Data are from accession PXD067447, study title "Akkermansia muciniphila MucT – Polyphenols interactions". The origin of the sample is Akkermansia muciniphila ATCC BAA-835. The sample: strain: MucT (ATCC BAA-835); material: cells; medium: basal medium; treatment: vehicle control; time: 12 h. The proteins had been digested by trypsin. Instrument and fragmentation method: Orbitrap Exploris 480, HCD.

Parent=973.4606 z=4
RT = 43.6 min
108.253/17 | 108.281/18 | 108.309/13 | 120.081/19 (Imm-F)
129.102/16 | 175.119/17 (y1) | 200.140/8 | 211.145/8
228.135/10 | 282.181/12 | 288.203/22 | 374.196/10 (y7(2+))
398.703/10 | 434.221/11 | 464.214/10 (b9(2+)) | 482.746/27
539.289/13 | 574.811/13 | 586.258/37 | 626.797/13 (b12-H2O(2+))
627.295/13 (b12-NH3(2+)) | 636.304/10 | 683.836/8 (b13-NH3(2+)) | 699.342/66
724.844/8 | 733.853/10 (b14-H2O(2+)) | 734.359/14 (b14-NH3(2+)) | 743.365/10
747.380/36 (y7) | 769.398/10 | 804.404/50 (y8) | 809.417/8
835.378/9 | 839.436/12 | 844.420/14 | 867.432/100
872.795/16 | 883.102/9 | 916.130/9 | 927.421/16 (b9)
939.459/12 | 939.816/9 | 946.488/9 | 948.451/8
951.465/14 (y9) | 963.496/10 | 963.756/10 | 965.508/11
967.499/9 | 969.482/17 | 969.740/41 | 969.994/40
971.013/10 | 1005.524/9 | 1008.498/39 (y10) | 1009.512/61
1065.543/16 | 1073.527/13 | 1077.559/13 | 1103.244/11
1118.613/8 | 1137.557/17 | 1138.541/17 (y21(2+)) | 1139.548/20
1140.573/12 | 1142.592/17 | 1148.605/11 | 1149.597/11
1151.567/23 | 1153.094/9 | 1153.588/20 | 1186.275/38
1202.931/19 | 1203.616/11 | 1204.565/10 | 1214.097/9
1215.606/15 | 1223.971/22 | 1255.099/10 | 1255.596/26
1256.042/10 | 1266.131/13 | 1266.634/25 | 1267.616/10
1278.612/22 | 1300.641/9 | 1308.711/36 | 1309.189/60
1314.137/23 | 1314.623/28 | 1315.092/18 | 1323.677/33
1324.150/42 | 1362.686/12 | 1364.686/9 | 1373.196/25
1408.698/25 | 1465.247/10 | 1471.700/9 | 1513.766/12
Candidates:
  SRPDEAAEALETLTMMPRPSELEAQEGFGPSSMVAR: 0.60
Measured neutral mass: 3889.813 Da